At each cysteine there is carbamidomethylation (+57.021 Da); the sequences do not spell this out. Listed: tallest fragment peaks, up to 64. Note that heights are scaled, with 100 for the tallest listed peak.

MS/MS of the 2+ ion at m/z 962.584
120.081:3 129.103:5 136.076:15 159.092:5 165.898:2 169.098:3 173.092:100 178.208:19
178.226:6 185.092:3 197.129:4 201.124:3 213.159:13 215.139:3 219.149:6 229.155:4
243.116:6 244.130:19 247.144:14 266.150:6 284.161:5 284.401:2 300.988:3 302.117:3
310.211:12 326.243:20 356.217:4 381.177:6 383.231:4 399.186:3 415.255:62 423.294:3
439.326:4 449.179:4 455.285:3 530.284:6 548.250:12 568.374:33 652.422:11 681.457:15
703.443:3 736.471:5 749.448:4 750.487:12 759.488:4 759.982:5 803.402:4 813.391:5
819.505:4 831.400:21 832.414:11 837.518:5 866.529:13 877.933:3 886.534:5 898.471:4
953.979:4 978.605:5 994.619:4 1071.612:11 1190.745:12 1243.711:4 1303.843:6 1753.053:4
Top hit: LVILEIGQKPVILTYAPG
Reliability: 99%
Modified residues: none
Chemical formula: C92H154N20O24
Matched intensity: 52%
Bond coverage: 12 of 17
Measured neutral mass: 1923.153 Da
Order not fixed by the main ion series: L1-V2, G7-Q8, P10-V11, L13-T14, P17-G18
Fragment matches:
120.081:3(unknown) 129.103:5(unknown) 136.076:15(imm(Y)) 159.092:5(unknown) 165.898:2(unknown) 169.098:3(internal AP) 173.092:100(y2+) 178.208:19(unknown)
178.226:6(unknown) 185.092:3(unknown) 197.129:4(internal PV) 201.124:3(unknown) 213.159:13(b2+) 215.139:3(internal LT) 219.149:6(unknown) 229.155:4(unknown)
243.116:6(unknown) 244.130:19(y3+) 247.144:14(unknown) 266.150:6(unknown) 284.161:5(unknown) 284.401:2(unknown) 300.988:3(unknown) 302.117:3(unknown)
310.211:12(internal PVI) 326.243:20(b3+) 356.217:4(internal ILE) 381.177:6(unknown) 383.231:4(unknown) 399.186:3(unknown) 415.255:62(unknown) 423.294:3(internal PVIL)
439.326:4(b4+) 449.179:4(unknown) 455.285:3(internal VILE) 530.284:6(unknown) 548.250:12(unknown) 568.374:33(b5+) 652.422:11(b12++) 681.457:15(b6+)
703.443:3(unknown) 736.471:5(unknown) 749.448:4(unknown) 750.487:12(b14-H2O++) 759.488:4(b14++) 759.982:5(b14++ M+1) 803.402:4(unknown) 813.391:5(unknown)
819.505:4(unknown) 831.400:21(unknown) 832.414:11(unknown) 837.518:5(unknown) 866.529:13(b8+) 877.933:3(unknown) 886.534:5(unknown) 898.471:4(unknown)
953.979:4(unknown) 978.605:5(unknown) 994.619:4(b9+) 1071.612:11(unknown) 1190.745:12(b11+) 1243.711:4(y12+) 1303.843:6(b12+) 1753.053:4(unknown)

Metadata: Run on Orbitrap Fusion ETD, fragmented with HCD. Material: synthetic peptides.